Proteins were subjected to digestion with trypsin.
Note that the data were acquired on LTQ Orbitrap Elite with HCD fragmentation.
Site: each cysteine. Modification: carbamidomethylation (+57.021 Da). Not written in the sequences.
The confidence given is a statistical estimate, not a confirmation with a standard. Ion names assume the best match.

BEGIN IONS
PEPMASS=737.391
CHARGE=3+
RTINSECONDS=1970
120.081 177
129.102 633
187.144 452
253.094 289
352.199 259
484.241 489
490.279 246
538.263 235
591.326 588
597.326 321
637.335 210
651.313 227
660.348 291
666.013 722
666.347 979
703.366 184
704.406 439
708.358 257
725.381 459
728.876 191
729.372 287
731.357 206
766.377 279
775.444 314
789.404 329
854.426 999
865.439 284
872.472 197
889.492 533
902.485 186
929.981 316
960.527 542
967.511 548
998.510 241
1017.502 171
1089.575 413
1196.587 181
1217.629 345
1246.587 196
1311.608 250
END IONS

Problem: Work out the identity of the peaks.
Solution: {"120.081": "imm F", "187.144": "a2", "253.094": "int. HD", "352.199": "b3", "490.279": "y4", "538.263": "b5", "591.326": "y5", "637.335": "b6", "666.013": "y18+++", "666.347": "y18+++ isotope", "704.406": "y6", "766.377": "b7", "775.444": "y7", "865.439": "b8", "872.472": "y16++", "889.492": "y8", "929.981": "y17++", "960.527": "y9", "998.510": "y18++", "1089.575": "y10", "1217.629": "y11"}

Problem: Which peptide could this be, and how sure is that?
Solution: TIHDAVEVKQEANALTFAPR, 99%